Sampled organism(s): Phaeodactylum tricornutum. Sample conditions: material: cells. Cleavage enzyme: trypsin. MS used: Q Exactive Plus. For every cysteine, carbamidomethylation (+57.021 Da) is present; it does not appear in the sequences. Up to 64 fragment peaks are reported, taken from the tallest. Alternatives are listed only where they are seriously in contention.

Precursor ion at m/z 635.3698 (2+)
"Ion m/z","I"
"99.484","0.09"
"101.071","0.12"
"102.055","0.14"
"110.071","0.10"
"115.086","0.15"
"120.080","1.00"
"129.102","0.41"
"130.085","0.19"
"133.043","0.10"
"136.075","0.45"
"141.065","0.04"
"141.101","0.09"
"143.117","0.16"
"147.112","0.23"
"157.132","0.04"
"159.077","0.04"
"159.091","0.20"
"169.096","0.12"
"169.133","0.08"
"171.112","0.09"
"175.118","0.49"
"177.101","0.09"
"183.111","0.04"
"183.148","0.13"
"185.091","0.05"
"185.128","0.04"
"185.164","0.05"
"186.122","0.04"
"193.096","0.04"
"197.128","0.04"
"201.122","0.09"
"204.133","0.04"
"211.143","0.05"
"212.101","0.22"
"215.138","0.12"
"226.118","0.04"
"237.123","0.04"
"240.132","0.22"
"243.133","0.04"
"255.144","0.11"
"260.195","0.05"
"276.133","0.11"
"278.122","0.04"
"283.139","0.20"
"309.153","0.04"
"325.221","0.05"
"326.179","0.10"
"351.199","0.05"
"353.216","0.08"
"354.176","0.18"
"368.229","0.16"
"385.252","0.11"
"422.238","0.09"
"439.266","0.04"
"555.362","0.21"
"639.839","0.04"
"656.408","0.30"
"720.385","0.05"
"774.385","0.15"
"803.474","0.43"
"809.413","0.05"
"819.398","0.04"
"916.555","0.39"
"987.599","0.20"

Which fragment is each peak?
175.12 y1 +R, 385.25 y3 +PL, 555.36 y5 +GL, 656.41 y6 +T, 803.47 y7 +F, 916.56 y8 +L, 987.60 y9 +A, 212.10 b3 +GGP, 283.14 b4 +A, 354.18 b5 +A, 368.23 y3-NH3, 255.14 a4, 326.18 a5, 141.07 TG-H2O internal, 141.10 PA-CO internal, 143.12 GL-CO internal, 157.13 AL-CO internal, 159.08 TG internal, 169.10 PA internal, 171.11 GL internal, 183.15 LP-CO internal, 185.13 AL internal, 211.14 LP internal, 226.12 GPA internal, 240.13 PAA internal, 353.22 PAAL internal, 120.08 Imm-F

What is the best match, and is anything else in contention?
GGPAALFTGLPLR
Confidence: 99%
Alternatives: none in contention

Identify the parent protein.
Uncharacterized protein (PHATRDRAFT_11866, B7FWP6), residues 250 to 262.